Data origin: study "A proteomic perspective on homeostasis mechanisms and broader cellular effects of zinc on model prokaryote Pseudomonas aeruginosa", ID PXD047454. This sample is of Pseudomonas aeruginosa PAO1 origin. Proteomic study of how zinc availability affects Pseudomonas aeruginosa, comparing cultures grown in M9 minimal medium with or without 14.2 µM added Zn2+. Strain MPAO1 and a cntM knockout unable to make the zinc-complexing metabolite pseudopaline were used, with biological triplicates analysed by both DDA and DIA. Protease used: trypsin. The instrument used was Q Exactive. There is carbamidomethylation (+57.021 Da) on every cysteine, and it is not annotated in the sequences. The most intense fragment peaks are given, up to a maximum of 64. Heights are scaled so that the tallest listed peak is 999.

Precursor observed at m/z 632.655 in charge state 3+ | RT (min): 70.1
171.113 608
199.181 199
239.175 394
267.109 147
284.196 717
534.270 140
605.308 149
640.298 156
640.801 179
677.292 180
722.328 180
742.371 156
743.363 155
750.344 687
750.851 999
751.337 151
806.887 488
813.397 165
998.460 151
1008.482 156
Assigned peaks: 534.270 -> y4, 605.308 -> y5, 742.371 -> y6, 813.397 -> y7, 640.298 -> y12²⁺, 750.344 -> y14²⁺, 806.887 -> y15²⁺, 171.113 -> b2, 284.196 -> b3, 640.801 -> y12²⁺ 13C, 750.851 -> y14²⁺ 13C
Likeliest peptide: VAIIGYGSQGHAHACNLK (prob. 90%)
Calculated monoisotopic mass: 1894.9472 Da
Matched intensity: 72%
Cleavages seen: 8 of 17
Source protein: Ketol-acid reductoisomerase (NADP(+)) (ilvC, Q9HVA2)
Residues: 19-36
Organism: Pseudomonas aeruginosa
Precursor neutral mass: 1894.943 Da
Order not shown by the fragments: V1-A2, G5-Y6, G7-H11, C15-K18